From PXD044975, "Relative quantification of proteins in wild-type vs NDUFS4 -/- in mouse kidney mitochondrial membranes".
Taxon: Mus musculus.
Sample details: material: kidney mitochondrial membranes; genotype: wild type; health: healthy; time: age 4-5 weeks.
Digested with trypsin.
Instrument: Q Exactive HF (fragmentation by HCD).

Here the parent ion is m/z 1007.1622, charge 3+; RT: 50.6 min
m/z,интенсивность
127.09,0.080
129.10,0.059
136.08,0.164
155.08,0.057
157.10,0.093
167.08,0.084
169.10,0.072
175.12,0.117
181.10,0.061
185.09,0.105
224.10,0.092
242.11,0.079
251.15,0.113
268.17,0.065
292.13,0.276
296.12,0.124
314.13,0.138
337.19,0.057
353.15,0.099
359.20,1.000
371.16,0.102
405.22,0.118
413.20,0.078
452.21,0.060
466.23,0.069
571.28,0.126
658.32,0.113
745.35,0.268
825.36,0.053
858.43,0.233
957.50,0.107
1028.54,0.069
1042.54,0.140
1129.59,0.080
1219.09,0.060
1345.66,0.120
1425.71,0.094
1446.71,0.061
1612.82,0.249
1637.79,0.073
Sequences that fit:
1. IGPSEVENALMEHPAVSETAVISSPDPSR | 90%
Modified residues: none | Formula: C128H207N35O47S | Theoretical neutral mass: 3018.4604 Da | Mass error: +1.4 ppm | Intensity explained: 74% | Protein: Acyl-coenzyme A synthetase ACSM2, mitochondrial (Acsm2, Q8K0L3) | Order taken from the database: I1-P3, S4-V6, E7-H13, P14-V16, S17-E18, P25-D26, P27-S28
Ion assignments: {"y1": 175.12, "y3": 359.20, "y5": 571.28, "y6": 658.32, "y7": 745.35, "y8": 858.43, "y9": 957.50, "y10": 1028.54, "y11": 1129.59, "y13": 1345.66, "y16": 1612.82, "y23(2+)": 1219.09, "b3": 268.17, "b4-18": 337.19, "b5-18": 466.23, "int(GP-28)": 127.09, "int(GP)": 155.08, "int(PS-28)": 157.10, "int(PS-18)": 167.08, "int(PA)": 169.10, "int(PS)": 185.09, "int(GPS-18)": 224.10, "int(GPS)": 242.11, "int(PSE-18)": 296.12, "int(PSE)": 314.13, "int(GPSE)": 371.16, "int(PSEV)": 413.20}